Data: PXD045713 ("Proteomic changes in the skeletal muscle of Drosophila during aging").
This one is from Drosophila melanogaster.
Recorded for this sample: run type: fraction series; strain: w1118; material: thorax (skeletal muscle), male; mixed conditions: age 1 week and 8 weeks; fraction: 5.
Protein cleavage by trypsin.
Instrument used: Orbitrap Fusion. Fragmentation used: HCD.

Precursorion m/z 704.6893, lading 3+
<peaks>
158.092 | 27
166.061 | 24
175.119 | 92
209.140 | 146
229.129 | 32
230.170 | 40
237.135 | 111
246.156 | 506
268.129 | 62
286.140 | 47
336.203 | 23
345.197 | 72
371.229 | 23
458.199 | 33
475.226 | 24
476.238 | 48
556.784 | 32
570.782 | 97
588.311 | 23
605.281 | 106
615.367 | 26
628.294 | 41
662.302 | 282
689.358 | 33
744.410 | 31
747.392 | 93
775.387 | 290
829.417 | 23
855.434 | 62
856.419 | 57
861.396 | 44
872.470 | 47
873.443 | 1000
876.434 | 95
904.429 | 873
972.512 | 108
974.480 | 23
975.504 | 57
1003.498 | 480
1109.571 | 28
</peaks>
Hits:
#1 (tmt)-DMEGLEVHVPSTINDAR 99%
PTMs: a TMT 6/10/11-plex tag on the N-terminus
Elemental formula: C86[13C]4H147N24[15N]O31S
Calculated monoisotopic mass: 2111.0520 Da
Precursor mass error: -2.8 ppm
Explained intensity: 95%
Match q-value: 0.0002
Taxon: Drosophila melanogaster
Annotated peaks: y1-NH3 = 158.092; y1 = 175.119; int(VH-CO) = 209.140; y2-NH3 = 229.129; whole tag = 230.170; int(VH) = 237.135; y2 = 246.156; int(PST-H2O) = 268.129; int(PST) = 286.140; int(VHV) = 336.203; b1 = 345.197; y4-NH3 = 458.199; y4 = 475.226; b2 = 476.238; b8(2+) = 570.782; y5 = 588.311; b3 = 605.281; int(PSTIND) = 628.294; b4 = 662.302; y6 = 689.358; a5 = 747.392; b5 = 775.387; y8-H2O = 855.434; y8-NH3 = 856.419; y8 = 873.443; a6 = 876.434; b6 = 904.429; y9 = 972.512; a7 = 975.504; b7 = 1003.498; y10 = 1109.571